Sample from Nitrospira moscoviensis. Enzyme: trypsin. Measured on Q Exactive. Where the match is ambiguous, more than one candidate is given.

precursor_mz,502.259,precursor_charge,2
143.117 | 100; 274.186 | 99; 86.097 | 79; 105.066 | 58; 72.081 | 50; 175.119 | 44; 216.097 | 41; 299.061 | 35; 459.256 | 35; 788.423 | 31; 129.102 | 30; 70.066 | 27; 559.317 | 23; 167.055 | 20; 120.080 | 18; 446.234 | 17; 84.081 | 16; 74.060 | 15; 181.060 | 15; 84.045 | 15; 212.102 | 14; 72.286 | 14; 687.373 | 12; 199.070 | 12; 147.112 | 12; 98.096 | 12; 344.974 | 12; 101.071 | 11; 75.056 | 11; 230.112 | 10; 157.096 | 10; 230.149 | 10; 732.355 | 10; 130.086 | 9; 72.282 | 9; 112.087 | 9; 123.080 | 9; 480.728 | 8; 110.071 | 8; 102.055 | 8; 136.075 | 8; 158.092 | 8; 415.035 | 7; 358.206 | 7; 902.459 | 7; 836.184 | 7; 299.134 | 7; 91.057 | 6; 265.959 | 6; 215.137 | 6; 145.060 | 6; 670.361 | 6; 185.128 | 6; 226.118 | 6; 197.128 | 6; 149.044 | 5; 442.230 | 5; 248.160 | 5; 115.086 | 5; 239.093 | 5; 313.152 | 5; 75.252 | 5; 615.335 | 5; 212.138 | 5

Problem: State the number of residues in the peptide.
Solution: Its length is 9 residues.

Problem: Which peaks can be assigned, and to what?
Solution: imm. V = 72.081, imm. T = 74.060, imm. Q-NH3 = 84.045, imm. L/I = 86.097, imm. Q = 101.071, imm. R-NH3 = 112.087, y1-NH3 = 158.092, y1 = 175.119, b2-NH3 = 199.070, b2 = 216.097, y2 = 274.186, b3-H2O = 299.134, y4 = 446.234, y5 = 559.317, y6 = 687.373, y7 = 788.423

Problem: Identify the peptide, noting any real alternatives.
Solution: SQTQLGDVR
Certainty: 99%

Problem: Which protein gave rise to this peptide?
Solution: Nucleotidyltransferase family protein (NITMOv2_3330, A0A0K2GFJ0), residues 141 to 149.

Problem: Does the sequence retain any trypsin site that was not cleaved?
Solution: No site was missed.

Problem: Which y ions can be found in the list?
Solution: y1, y2, y4, y5, y6 and y7.

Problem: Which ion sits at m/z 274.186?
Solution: Peak m/z 274.186 -> y2: the last 2 residues (VR), charge 1+.